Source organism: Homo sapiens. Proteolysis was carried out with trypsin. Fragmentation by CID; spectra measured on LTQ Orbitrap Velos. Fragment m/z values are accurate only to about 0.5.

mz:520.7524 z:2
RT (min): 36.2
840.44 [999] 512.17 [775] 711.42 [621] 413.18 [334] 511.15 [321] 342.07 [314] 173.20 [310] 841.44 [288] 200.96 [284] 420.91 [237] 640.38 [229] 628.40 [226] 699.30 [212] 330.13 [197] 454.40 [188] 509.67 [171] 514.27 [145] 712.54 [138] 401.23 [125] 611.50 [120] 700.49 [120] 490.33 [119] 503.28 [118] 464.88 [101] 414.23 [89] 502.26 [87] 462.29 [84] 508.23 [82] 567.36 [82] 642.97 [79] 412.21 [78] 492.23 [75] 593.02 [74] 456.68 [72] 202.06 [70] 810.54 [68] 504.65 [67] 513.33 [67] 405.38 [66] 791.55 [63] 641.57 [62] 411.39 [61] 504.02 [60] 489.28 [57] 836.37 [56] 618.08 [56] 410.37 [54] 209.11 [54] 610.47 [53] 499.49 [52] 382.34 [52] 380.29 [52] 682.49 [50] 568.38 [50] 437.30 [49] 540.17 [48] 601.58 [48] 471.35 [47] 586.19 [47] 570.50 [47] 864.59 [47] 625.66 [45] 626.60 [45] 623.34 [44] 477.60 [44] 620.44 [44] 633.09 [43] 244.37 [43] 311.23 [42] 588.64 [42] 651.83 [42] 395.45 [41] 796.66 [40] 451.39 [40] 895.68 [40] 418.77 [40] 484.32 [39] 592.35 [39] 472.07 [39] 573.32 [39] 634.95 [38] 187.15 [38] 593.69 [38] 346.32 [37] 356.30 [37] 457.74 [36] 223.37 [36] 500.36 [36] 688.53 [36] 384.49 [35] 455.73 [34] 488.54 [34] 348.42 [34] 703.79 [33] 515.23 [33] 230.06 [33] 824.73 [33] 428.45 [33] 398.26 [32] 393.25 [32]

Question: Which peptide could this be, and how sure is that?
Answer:
1. SLEAQVAHAD (prob. 99%)

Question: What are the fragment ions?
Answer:
173.20 → a2
200.96 → b2
330.13 → b3
342.07 → y3
401.23 → b4
413.18 → y4
414.23 → y4+i
420.91 → y8(2+)
454.40 → b9(2+)
628.40 → b6
640.38 → y6
641.57 → y6+i
699.30 → b7
700.49 → b7+i
711.42 → y7
712.54 → y7+i
836.37 → b8
840.44 → y8
841.44 → y8+i

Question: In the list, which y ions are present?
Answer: y3, y4, y6, y7 and y8.

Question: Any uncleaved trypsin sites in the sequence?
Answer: Zero missed sites.